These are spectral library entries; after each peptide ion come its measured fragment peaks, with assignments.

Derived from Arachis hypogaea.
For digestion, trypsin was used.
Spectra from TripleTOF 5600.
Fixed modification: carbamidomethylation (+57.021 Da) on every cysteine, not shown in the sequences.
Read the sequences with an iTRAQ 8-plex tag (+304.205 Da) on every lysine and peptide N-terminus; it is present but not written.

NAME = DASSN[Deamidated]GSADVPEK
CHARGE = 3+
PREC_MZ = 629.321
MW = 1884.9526
Product m/z	Rel. Int. [%]	assignment
139.083	4
141.094	5
143.096	5
145.103	5
147.105	4
149.113	4
159.071	4
198.083	3
199.105	14	PE-28 internal
201.180	19
203.064	3	SN[Deamidated] internal
203.181	8
205.187	8
219.189	12
221.192	5
223.198	7
227.102	6	PE internal
242.075	3	SN[Deamidated]G-18 internal
260.087	3	SN[Deamidated]G internal
274.108	3
305.209	8	tag ion
311.107	3
313.119	7
331.122	4	N[Deamidated]GSA internal
420.235	44	b_1
420.252	13
451.315	33	y_1
463.270	4
463.289	3	a_2
491.268	20	b_2
491.288	11
550.310	4	a_3
560.295	11	b_3-18
562.340	5	y_2-18
562.364	4
578.303	19	b_3
580.353	25	y_2
580.376	14
637.342	3	a_4
647.326	5	b_4-18
659.394	3	y_3-18
665.324	3
665.341	6	b_4
665.360	3
677.409	25
677.415	100	y_3
780.339	10
780.374	19	b_5
781.387	4
837.383	12	b_6
837.413	8
906.399	3
906.415	15	b_7-18
906.461	4
924.395	4
924.428	7	b_7
977.464	3	b_8-18
995.451	5	b_8
1092.481	4	b_9-18
1092.522	3
1110.488	60	b_9
1110.538	17
1111.469	12
1209.571	5	b_10
Probability correct: 99%

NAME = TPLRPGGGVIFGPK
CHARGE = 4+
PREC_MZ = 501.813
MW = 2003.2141
Product m/z	Rel. Int. [%]	assignment
103.052	6
110.070	11
127.084	7
136.072	13
138.035	7
139.083	6
141.095	7
143.099	15
145.101	10
147.105	12
159.087	6
163.105	7
175.119	6
201.180	41
203.182	15
205.187	10
219.189	26
221.193	10
223.201	6
259.089	11
259.099	8
269.121	8
274.188	6
305.203	11
305.211	14	tag ion
323.216	8
328.114	8
340.198	8
362.232	5
388.254	11
406.259	20	b_1
451.316	100	y_1
452.275	6
520.809	20	b_8(2+)
521.326	6
538.357	6
547.347	11
548.359	30
548.365	27	y_2
548.393	12
580.350	8
605.379	7
605.387	23	y_3
626.869	8
706.445	16
727.240	7
734.438	10
752.468	9	y_4
807.484	13
819.513	10
819.556	7
948.582	8
963.585	6
1040.627	6	b_8
1089.599	10
1111.685	67	a_9
1111.722	9
1139.680	56
1139.685	17	b_9
1188.656	6
1224.779	9	a_10
1252.772	34	b_10
1399.854	7	b_11
1456.856	8	b_12
Probability correct: 99%

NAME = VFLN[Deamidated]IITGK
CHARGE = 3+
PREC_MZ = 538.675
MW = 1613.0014
Product m/z	Rel. Int. [%]	assignment
110.070	19
129.101	12
136.073	21
141.098	20
143.096	12
145.099	42
147.106	22
159.091	12
175.115	28
199.105	15
201.179	65
219.192	53
221.193	22
227.101	27
229.118	15
231.114	12
233.161	12
259.088	12
305.216	33
313.142	12
376.188	16	FLN[Deamidated] internal
376.281	15	a_1
388.245	26
399.143	12
399.164	19
404.271	41
404.285	58	b_1
406.254	18
418.290	29
434.247	18
434.738	13
450.315	12
451.314	93	y_1
475.311	14
508.337	71	y_2
515.325	11
523.358	12	a_2
543.295	12
543.310	24
543.330	12
543.333	12
551.350	45	b_2
562.354	13
564.390	15
564.415	26
586.262	11
597.280	16
609.388	51	y_3
609.412	12
614.400	20
642.383	22
648.360	15
664.418	13
678.448	18
696.341	18
722.486	15	y_4
779.450	100	b_4
779.478	90
780.507	13
809.445	22
892.533	42	b_5
892.573	27
922.537	11
1052.575	11
Probability correct: 98%

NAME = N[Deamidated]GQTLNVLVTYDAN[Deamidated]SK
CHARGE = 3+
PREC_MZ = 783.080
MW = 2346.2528
Product m/z	Rel. Int. [%]	assignment
136.073	14	imm. Y
141.092	4
143.101	7
145.105	5
147.106	6
185.163	5
186.124	4	NV-28 internal
201.120	4
201.181	21
203.182	7
205.190	6
213.158	4	VL internal
214.118	4	NV internal
219.191	17
221.193	6
223.196	4
228.132	6
237.122	14
279.099	5	YD internal
296.199	4
305.209	8
329.185	4	TLN internal
380.148	7	TYD internal
410.228	4
420.236	21	b_1
420.254	6
451.313	18	y_1
477.263	10	b_2
494.287	7
538.351	47	y_2
577.322	6	a_3
605.325	33	b_3
653.380	29	y_3
662.323	6
678.381	5
688.354	24	b_4-18
689.339	5	b_4-17
706.364	5	b_4
706.372	34
724.420	22	y_4
791.458	4	a_5
801.434	14	b_5-18
801.461	4
819.432	5
819.464	17	b_5
820.448	10
839.446	14	y_5
839.466	6
905.499	5	a_6
915.471	5	b_6-18
933.486	8
933.500	100	b_6
934.531	9
935.518	3
1002.531	6
1004.564	5
1032.567	40	b_7
1032.571	47
1033.608	4
1103.552	8	y_7
1103.600	6
1145.639	9	b_8
1145.667	11
1566.840	4
Probability correct: 99%

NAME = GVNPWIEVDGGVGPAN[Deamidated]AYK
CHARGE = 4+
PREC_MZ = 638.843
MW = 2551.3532
Product m/z	Rel. Int. [%]	assignment
136.072	70
143.103	34
145.106	20
147.107	32
161.104	20
169.130	19
197.126	21
201.117	22
201.179	71
203.183	35
219.189	57
221.197	25
233.131	22
259.097	37
281.195	19
305.211	32	tag ion
323.214	38
329.197	20
362.236	28	b_1
364.211	16
376.233	16
434.250	37
447.297	24
451.313	100	y_1
461.290	31
461.318	16
479.274	15
482.226	16
493.265	15
505.313	16
510.322	19
548.354	16
562.356	18
575.346	85	b_3
575.368	28
577.332	26
580.357	23
607.333	20
614.374	20	y_2
618.398	15
619.351	16
621.365	19
624.367	31
626.327	30
660.372	23
667.396	22
672.388	16	b_4
691.386	22
695.414	16
711.440	22
735.399	26
739.398	27
739.433	54
793.509	19
800.442	36	y_4
805.391	25
834.467	19
837.444	17
858.488	32	b_5
886.516	34
968.555	18	y_6
1037.525	20	y_17-18(2+)
1100.602	27	b_7
1457.811	18
Probability correct: 90%
Other candidates: GVNPWIEVDGGVGPANAYK at M+1 [5%]